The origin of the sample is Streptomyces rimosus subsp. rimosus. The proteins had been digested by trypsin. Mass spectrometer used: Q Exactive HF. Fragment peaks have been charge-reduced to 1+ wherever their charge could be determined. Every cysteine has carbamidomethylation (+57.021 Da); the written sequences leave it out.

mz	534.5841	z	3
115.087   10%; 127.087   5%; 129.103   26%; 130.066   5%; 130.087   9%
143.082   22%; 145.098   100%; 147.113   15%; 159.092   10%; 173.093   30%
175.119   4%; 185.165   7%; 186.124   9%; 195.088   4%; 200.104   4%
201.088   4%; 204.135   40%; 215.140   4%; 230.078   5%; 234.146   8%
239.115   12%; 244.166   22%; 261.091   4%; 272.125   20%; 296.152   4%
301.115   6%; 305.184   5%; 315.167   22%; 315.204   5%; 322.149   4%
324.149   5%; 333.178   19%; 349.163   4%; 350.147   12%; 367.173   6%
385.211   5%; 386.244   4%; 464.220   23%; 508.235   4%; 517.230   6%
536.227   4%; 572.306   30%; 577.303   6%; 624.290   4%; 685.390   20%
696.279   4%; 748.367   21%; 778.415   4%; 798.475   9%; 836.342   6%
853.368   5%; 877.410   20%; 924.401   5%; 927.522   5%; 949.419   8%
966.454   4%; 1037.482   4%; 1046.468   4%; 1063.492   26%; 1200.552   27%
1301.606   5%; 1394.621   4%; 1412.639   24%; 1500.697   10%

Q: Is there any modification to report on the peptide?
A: None.

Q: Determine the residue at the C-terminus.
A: K (lysine).

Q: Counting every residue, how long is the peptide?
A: 14 residues in total.

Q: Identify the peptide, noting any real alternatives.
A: TAQTHWEGNLMEGK, secure

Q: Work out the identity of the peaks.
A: {"145.10": "a2", "204.14": "y2", "173.09": "b2", "1200.55": "y10", "129.10": "y1-H2O", "1063.49": "y9", "1412.64": "y12-NH3", "464.22": "y4", "315.17": "y3-H2O", "748.37": "y7", "877.41": "y8", "333.18": "y3", "147.11": "y1", "239.12": "int. TH", "159.09": "W immonium", "1500.70": "y13", "130.09": "y1-NH3", "186.12": "y2-H2O", "367.17": "int. QTH", "577.30": "y5", "301.12": "int. EGN", "324.15": "int. HW", "1301.61": "y11", "1046.47": "y9-NH3", "349.16": "int. QTH-H2O", "296.15": "int. HW-CO", "200.10": "int. AQ", "261.09": "int. ME"}

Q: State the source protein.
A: Peroxiredoxin OsmC (osmC, A0ABY3Z6D7), residues 6 to 19.

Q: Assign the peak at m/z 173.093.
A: The identity of the m/z 173.093 peak is b2: the first 2 residues (TA), charge 1+.

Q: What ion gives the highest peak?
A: m/z 145.098 corresponds to a2, i.e. the first 2 residues (TA), charge 1+, minus CO.